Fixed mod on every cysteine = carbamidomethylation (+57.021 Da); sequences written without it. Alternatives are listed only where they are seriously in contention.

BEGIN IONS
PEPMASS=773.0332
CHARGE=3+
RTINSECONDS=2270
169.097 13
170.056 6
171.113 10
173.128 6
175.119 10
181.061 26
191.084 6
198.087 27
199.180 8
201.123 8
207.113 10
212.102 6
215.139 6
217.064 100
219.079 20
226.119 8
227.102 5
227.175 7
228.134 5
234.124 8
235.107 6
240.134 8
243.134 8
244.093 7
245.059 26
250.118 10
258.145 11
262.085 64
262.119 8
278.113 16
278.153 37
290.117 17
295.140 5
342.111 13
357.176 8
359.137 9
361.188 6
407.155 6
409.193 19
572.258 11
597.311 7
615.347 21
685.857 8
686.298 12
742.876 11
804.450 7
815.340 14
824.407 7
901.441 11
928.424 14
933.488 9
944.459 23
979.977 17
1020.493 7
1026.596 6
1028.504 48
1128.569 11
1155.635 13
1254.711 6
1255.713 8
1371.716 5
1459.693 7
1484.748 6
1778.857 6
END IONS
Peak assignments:
y(2) +MK 278.153
y(3) +M 409.193
y(4) +Y 572.258
y(5) +N 686.298
y(6) +E 815.340
y(7) +L 928.424
y(12) 1459.693
y(16)^2 944.459
y(17)^2 +A 979.977
y(18)^2 +P 1028.504
b(2) +M[Oxidation]N 262.085
b(3) +P 359.137
b(2)-CH4SO 198.087
b(2)-NH3 245.059
b(3)-CH4SO 295.140
b(3)-NH3 342.111
b(14)-H2O^2 742.876
int(LEN) 357.176
int(ENY) 407.155
int(PASANR) 597.311
Call: M[Oxidation]NPASANRPAYSILENYMMK
Confidence: 0.99
Lower-ranked matches: none in contention
Mods: oxidation on M1; Molecular formula: C99H157N27O31S3; Error: +3.3 ppm; Backbone bonds with an ion: 10 of 19; Species: Roseburia intestinalis; Precursor neutral mass: 2316.078 Da; Order not fixed by the main ion series: M1-N2, S5-R8, P9-I13, M19-K20

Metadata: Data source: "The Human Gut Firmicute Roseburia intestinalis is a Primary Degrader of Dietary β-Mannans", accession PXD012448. Biological source: Roseburia intestinalis L1-82. Experimental condition: strain: L1-82; genome: PRJNA30005; medium: YCFA with 0.5% glucose; time: mid-exponential phase. For digestion, trypsin was used. The fragmentation method was HCD, and the measurements were made on Q Exactive.